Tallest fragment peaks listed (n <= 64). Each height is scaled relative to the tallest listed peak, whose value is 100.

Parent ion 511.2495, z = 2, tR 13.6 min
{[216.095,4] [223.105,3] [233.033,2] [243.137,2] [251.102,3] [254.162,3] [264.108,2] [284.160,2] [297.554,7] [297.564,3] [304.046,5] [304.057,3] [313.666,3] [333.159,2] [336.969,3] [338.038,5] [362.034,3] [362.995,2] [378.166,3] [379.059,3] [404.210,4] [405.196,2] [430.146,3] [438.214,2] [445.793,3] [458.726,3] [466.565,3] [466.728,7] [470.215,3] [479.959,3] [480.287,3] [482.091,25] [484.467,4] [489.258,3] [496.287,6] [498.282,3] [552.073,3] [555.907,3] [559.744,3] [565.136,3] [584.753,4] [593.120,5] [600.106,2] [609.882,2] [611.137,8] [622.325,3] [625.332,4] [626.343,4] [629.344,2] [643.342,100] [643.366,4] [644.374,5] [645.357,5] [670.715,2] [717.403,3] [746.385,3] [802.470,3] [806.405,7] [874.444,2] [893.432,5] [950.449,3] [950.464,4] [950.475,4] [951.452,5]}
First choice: AGSYPRLEE
Confidence: almost certain, 99%
Alternatives: none close
Chemical formula: C44H68N12O16
Error: -3.1 ppm
Cleavages seen: 5 of 8
Protein: Syncollin (Sycn, Q8VCK7)
Species: Mus musculus
Observed mass: 1020.484 Da
Residues whose order the peaks leave open: P5-E8
Explained peaks: b3 = 216.095; internal SY = 251.102; internal PR = 254.162; y5-17^2 = 313.666; y7-18^2 = 438.214; y8-18^2 = 466.728; internal PRLE = 496.287; y5-18 = 625.332; y5 = 643.342; y6 = 806.405; b8 = 874.444; y7 = 893.432; y8 = 950.464

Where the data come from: The origin of the sample is Mus musculus. Conditions of this sample: material: pancreas; extract: endogenous peptide extract. Enzyme: none (no digestion step). The mass spectrometer was timsTOF HT.